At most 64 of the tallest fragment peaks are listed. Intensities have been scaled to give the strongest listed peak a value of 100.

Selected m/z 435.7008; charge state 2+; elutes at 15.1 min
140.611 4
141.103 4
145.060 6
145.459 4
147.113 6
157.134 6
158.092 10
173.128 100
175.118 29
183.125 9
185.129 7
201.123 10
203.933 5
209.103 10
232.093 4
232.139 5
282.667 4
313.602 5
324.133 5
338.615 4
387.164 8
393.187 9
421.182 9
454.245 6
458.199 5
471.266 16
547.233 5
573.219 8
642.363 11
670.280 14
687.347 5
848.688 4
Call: SLPDAHSGS, 99%
Monoisotopic mass: 869.3879 Da; Error: -1.0 ppm; Backbone bonds with an ion: 3 of 8; Measured neutral mass: 869.387 Da; Residues whose order the peaks leave open: S1-L2, P3-D4, H6-S9
Annotated peaks: 387.16 -> y4, 458.20 -> y5 +A, 670.28 -> y7 +PD, 201.12 -> b2 +SL, 145.06 -> y2-18, 232.09 -> y3-18, 173.13 -> a2, 209.10 -> internal AH, 324.13 -> internal DAH, 421.18 -> internal PDAH

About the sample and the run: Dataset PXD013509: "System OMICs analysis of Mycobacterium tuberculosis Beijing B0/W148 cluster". Taxonomy: Mycobacterium tuberculosis. Proteogenomic and multi-omics characterisation of Mycobacterium tuberculosis strain RUS_B0, a representative of the Beijing B0/W148 cluster, compared with reference strain H37Rv. Label-free proteomics of cultured cells was combined with genome and RNA-seq data to find expression differences, correct gene start sites and identify new genes; the H37Rv proteome came from a separate dataset. Sample conditions: material: cells; medium: Middlebrook 7H9 with OADC; extract: whole-cell lysate, in-gel trypsin digest. The enzyme used for digestion was trypsin. Which instrument? Q Exactive.